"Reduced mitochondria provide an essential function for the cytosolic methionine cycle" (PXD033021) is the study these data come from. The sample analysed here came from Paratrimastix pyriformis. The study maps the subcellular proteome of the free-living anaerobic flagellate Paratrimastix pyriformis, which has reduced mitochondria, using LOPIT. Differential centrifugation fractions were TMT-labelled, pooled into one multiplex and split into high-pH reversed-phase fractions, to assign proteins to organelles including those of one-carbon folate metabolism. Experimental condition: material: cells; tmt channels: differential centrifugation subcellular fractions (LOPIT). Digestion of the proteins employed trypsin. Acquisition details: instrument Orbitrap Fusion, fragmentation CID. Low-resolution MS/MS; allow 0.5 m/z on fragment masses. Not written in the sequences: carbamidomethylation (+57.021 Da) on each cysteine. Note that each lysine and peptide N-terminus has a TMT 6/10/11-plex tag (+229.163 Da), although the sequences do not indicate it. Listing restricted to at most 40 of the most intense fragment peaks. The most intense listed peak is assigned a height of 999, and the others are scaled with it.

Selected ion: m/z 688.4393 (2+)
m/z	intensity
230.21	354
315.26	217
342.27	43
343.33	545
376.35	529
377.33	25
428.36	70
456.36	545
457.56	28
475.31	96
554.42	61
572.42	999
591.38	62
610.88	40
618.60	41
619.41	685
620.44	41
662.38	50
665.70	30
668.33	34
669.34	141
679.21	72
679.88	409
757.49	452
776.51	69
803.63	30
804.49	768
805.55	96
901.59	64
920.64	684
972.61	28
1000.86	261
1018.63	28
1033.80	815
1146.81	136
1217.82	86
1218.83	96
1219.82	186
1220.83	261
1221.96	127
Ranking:
#1 IIYANPVK (prob. 0.99)
Bond coverage: 6 of 7
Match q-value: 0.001
Neutral mass: 1374.864 Da
Assigned peaks:
mz,ion
315.26,a1
343.33,b1
376.35,y1
377.33,y1+i
428.36,a2
456.36,b2
457.56,b2+i
475.31,y2
554.42,y3-H2O
572.42,y3
591.38,a3
619.41,b3
620.44,b3+i
662.38,a4
669.34,y4-NH3
679.88,precursor-H2O²⁺
757.49,y5
776.51,a5
804.49,b5
805.55,b5+i
901.59,b6
920.64,y6
972.61,a7
1033.80,y7